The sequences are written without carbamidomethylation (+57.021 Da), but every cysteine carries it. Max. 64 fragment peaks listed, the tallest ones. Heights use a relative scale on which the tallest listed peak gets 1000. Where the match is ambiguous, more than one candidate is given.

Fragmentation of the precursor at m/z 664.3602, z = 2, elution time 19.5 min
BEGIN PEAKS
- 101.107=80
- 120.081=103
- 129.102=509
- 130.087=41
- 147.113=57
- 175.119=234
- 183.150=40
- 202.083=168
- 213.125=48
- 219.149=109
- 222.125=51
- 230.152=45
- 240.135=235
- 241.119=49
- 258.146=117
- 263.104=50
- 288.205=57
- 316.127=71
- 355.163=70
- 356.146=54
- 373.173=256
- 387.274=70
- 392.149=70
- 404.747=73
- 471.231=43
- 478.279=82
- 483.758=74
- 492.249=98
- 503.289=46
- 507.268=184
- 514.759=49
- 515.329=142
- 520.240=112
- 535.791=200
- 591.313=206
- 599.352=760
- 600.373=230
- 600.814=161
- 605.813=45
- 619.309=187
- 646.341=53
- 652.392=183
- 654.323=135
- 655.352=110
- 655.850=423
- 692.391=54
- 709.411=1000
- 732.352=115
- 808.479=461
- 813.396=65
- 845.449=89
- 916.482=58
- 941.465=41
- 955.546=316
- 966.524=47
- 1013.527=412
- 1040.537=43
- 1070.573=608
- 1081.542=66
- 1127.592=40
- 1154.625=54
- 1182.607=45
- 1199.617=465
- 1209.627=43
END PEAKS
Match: KEDFVGHQVLR 99%
Chemical formula: C59H94N18O17
Theoretical neutral mass: 1326.7044 Da
Precursor error: +1.1 ppm
Bonds covered: 10 of 10
Precursor neutral mass: 1326.706 Da
Residues the ladder does not order: none
What each peak is: 101.107 [a1]; 120.081 [immonium F]; 175.119 [y1]; 230.152 [a2]; 240.135 [b2-18]; 241.119 [b2-17]; 258.146 [b2]; 263.104 [int(DF)]; 288.205 [y2]; 355.163 [b3-18]; 356.146 [b3-17]; 373.173 [b3]; 387.274 [y3]; 392.149 [int(EDF)]; 404.747 [y7^2+]; 471.231 [b8^2+]; 478.279 [y8^2+]; 492.249 [a4]; 515.329 [y4]; 520.240 [b4]; 535.791 [y9^2+]; 591.313 [y10-18^2+]; 619.309 [b5]; 652.392 [y5]; 655.352 [precursor-18^2+]; 655.850 [precursor-17^2+]; 692.391 [y6-17]; 709.411 [y6]; 808.479 [y7]; 813.396 [b7]; 941.465 [b8]; 955.546 [y8]; 1070.573 [y9]; 1182.607 [y10-17]; 1199.617 [y10]

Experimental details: The analysed material came from Homo sapiens. Frag. method: HCD.